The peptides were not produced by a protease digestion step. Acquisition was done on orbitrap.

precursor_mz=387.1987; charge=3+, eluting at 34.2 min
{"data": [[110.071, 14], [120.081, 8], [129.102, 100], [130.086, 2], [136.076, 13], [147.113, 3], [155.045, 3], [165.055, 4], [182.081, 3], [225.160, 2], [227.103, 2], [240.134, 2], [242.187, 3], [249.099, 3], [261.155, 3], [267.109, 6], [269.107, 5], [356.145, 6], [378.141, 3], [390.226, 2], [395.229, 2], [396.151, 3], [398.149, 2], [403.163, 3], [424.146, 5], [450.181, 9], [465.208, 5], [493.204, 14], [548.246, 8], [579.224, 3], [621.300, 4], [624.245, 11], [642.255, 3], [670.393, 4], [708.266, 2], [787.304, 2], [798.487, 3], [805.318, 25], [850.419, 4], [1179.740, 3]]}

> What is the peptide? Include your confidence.
ILKPEEHMY, 98%

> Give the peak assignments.
805.318 -> y6 | 493.204 -> int(PEEH) | 110.071 -> immonium H | 136.076 -> immonium Y | 624.245 -> int(PEEHM) | 450.181 -> y3 | 356.145 -> int(PEE) | 403.163 -> y6 2+ | 396.151 -> int(EEH) | 182.081 -> y1 | 378.141 -> int(EEH-H2O) | 579.224 -> y4 | 787.304 -> y6-H2O | 708.266 -> y5 | 398.149 -> int(EHM)

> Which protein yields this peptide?
Nucleolar pre-ribosomal-associated protein 1 (URB1, O60287), residues 1741 to 1749.

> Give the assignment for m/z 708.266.
m/z 708.266: y5, the last 5 residues (EEHMY), charge 1+.